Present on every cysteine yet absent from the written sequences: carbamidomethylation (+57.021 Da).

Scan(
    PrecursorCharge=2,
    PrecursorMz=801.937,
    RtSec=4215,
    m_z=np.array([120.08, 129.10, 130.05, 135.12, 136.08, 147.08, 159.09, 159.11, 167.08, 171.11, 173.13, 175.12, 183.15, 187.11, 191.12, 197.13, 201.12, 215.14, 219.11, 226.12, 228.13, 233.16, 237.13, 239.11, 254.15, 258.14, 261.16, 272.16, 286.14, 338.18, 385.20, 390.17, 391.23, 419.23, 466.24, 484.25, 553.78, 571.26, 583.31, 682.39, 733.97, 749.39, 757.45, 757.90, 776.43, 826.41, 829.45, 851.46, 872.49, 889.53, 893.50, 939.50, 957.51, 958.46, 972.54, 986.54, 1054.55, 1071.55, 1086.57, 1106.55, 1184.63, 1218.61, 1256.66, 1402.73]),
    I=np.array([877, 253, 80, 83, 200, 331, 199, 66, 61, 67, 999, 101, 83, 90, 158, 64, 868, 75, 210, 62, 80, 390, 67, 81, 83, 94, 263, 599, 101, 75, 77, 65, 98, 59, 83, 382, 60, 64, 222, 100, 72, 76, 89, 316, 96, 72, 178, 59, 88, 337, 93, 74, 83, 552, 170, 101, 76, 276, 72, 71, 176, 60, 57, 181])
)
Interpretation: TVAFLNQFVVHTVQ
Certainty: 99%
Also possible: n/a
Modified residues: none
Theoretical neutral mass: 1601.8566 Da
Protein: WASH complex subunit 3 (WASHC3, Q9Y3C0)
Species: Homo sapiens
Neutral mass: 1601.859 Da
Fragment ions: 147.08 is y1; 484.25 is y4; 583.31 is y5; 682.39 is y6; 829.45 is y7; 957.51 is y8; 1071.55 is y9; 1184.63 is y10; 1402.73 is y12; 201.12 is b2; 272.16 is b3; 419.23 is b4; 1256.66 is b11; 130.05 is y1-NH3; 228.13 is y2-H2O; 466.24 is y4-H2O; 939.50 is y8-H2O; 1054.55 is y9-NH3; 254.15 is b3-H2O; 173.13 is a2; 391.23 is a4; 171.11 is int VA; 191.12 is int AF-CO; 219.11 is int AF; 233.16 is int FL-CO; 237.13 is int VH; 239.11 is int HT; 261.16 is int FL; 338.18 is int VHT; 390.17 is int NQF; 120.08 is imm F

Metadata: Sample origin: Homo sapiens. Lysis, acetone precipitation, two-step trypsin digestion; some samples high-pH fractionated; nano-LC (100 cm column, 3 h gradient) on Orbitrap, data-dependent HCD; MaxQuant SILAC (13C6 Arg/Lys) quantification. Method used for fragmentation: HCD.